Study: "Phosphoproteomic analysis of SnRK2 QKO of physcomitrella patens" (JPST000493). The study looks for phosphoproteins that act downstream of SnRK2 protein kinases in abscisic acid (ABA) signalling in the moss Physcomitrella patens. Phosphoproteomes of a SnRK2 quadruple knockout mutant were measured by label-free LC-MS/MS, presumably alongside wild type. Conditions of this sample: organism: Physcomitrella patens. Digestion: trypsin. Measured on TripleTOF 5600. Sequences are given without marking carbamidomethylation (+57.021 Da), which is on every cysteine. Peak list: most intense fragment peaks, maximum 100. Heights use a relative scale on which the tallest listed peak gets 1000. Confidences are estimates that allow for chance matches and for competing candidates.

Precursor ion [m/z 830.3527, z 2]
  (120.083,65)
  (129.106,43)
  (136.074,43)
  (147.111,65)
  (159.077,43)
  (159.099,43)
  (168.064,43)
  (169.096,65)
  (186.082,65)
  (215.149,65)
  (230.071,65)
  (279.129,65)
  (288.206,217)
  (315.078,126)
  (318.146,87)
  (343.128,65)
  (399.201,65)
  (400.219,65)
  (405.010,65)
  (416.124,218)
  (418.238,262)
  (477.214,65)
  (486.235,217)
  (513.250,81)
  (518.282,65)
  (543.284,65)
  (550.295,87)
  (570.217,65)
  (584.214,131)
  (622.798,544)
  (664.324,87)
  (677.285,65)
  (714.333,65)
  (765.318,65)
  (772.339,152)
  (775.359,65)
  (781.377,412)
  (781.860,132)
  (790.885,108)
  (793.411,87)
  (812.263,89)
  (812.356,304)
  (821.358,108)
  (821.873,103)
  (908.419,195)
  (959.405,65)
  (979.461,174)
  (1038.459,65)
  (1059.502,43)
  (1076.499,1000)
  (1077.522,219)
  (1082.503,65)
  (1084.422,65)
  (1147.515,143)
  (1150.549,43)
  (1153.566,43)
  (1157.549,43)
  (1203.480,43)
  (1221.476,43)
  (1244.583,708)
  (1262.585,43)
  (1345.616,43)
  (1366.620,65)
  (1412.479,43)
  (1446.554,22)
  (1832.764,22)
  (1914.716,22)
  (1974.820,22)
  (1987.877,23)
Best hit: S(+79.97)FTPAPADNEFDLR, 0.65 or SFT(+79.97)PAPADNEFDLR, 0.30
Precursor neutral mass: 1658.691 Da
Peak identities, assuming the first: 288.206 = y2, 550.295 = y4, 908.419 = y7, 979.461 = y8, 1076.499 = y9, 1244.583 = y11, 622.798 = y11(2+), 1345.616 = y12, 315.078 = b2, 416.124 = b3, 584.214 = b5, 775.359 = y6-H2O, 664.324 = y12-H2O(2+), 318.146 = b3-H3PO4, 486.235 = b5-H3PO4, 781.377 = p-H3PO4(2+), 821.358 = p-H2O(2+), 169.096 = internal PA, 120.083 = Imm-F